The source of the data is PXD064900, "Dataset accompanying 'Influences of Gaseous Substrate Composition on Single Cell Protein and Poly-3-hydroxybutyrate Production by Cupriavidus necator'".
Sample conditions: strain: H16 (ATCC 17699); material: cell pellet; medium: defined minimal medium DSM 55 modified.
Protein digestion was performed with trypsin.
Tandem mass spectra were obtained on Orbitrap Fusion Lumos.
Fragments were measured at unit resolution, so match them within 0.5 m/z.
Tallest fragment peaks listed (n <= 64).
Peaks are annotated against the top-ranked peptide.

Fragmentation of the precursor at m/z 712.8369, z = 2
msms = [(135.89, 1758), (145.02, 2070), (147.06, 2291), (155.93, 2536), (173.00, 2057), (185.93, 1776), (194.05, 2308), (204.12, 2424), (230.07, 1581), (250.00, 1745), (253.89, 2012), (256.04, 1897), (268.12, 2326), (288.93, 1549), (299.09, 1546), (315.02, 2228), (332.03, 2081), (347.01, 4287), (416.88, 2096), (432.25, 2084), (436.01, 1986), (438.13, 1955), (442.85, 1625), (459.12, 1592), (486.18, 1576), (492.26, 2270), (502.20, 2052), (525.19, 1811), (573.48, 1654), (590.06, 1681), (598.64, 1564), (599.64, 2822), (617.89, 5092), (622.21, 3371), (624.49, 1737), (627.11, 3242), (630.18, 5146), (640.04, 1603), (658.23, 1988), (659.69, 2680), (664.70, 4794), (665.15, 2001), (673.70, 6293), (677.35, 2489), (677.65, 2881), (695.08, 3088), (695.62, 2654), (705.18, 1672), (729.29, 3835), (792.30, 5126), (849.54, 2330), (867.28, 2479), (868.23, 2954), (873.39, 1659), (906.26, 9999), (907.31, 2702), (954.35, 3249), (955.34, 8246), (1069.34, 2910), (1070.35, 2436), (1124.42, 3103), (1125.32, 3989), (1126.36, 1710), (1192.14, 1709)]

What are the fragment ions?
[(145.02, "a2"), (147.06, "y1"), (173.00, "b2"), (204.12, "y2"), (315.02, "y3-NH3"), (332.03, "y3"), (627.11, "y12(2+) or b7-H2O"), (665.15, "y6"), (677.35, "y13(2+)"), (867.28, "y8"), (954.35, "y9"), (1124.42, "y11")]

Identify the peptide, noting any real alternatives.
#1 ATQGLSSDDFAQGK: 99%

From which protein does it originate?
ABC transporter substrate-binding protein (H16_A3298, Q0K6J9), residues 170 to 183.

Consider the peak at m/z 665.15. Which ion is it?
That's y6 at m/z 665.15, in other words the last 6 residues (DFAQGK), charge 1+.